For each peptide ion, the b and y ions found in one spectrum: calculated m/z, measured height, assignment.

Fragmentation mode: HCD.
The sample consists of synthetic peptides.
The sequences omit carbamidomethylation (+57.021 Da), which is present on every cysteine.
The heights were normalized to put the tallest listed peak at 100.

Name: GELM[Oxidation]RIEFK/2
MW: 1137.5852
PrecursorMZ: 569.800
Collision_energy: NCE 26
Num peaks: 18
147.113 30 y1
187.071 10 b2
294.181 100 y2
300.155 4 b3
420.226 2 y6²⁺
423.224 11 y3
447.191 1 b4
476.768 41 y7²⁺
496.747 7 b8²⁺
536.308 3 y4
541.289 5 y8²⁺
603.292 5 b5
692.409 4 y5
716.376 8 b6
839.444 6 y6
845.419 73 b7
952.528 5 y7
992.487 27 b8

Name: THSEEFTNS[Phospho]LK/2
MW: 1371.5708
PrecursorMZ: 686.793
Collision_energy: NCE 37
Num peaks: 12
147.113 16 y1
239.114 100 b2
260.197 8 y2
326.146 12 b3
427.195 4 y3
455.188 3 b4
584.231 8 b5
731.299 6 b6
789.354 2 y6
832.347 2 b7
946.390 1 b8
1134.471 3 y9

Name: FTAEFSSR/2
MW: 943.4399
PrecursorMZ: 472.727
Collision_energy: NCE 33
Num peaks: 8
175.119 5 y1
249.123 12 b2
262.151 3 y2
349.183 10 y3
496.251 38 y4
625.294 32 y5
696.331 100 y6
797.379 33 y7

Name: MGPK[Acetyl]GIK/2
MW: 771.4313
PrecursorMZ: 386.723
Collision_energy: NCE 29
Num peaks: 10
147.113 15 y1
189.069 12 b2
260.197 6 y2
292.692 36 y5²⁺
317.218 12 y3
321.203 12 y6²⁺
487.324 10 y4
513.249 4 b5
584.377 35 y5
641.398 100 y6

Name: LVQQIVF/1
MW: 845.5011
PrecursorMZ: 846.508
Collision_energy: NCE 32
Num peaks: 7
166.086 3 y1
213.160 31 b2
265.155 8 y2
341.218 82 b3
469.277 100 b4
582.361 44 b5
681.429 6 b6

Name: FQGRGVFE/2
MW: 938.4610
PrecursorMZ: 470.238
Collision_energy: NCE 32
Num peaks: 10
148.060 31 y1
276.134 9 b2
295.129 27 y2
323.177 2 b6²⁺
396.704 5 y7²⁺
546.278 9 b5
607.320 2 y5
645.347 43 b6
664.341 100 y6
792.400 54 y7